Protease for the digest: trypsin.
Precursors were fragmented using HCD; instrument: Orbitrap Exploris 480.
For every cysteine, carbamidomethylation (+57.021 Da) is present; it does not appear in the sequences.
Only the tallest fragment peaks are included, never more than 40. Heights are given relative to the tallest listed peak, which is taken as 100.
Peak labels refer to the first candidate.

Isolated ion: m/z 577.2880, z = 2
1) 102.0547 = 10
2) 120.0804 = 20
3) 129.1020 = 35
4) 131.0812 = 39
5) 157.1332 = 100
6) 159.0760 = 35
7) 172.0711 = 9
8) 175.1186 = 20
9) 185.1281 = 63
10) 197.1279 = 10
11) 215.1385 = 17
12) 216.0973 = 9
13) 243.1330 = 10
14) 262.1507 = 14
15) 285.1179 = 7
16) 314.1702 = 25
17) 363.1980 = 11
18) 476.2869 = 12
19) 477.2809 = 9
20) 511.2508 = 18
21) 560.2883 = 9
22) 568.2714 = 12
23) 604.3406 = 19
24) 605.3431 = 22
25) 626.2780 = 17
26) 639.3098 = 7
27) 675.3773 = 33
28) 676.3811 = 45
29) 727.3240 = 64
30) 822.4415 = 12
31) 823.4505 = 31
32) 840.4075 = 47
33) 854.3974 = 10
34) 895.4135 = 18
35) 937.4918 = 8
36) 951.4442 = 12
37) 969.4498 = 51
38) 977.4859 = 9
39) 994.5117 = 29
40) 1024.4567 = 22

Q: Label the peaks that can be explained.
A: 511.25 y4, 626.28 y5 +D, 727.32 y6 +T, 840.41 y7 +I, 969.45 y8 +E, 185.13 b2 +AL, 314.17 b3 +E, 129.10 y1-H2O, 951.44 y8-H2O, 157.13 a2, 197.13 IT-H2O internal, 215.14 IT internal, 243.13 LE internal, 102.05 Imm-E

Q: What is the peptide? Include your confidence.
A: ALEITDSNYK
Probability correct: 99%
Further peaks fit a co-eluting peptide: SAGNFAQLTSR/2 at m/z 576.29, with 159.08 b2, 175.12 y1, 216.10 b3, 262.15 y2, 363.20 y3, 604.34 y5, 675.38 y6, 822.44 y7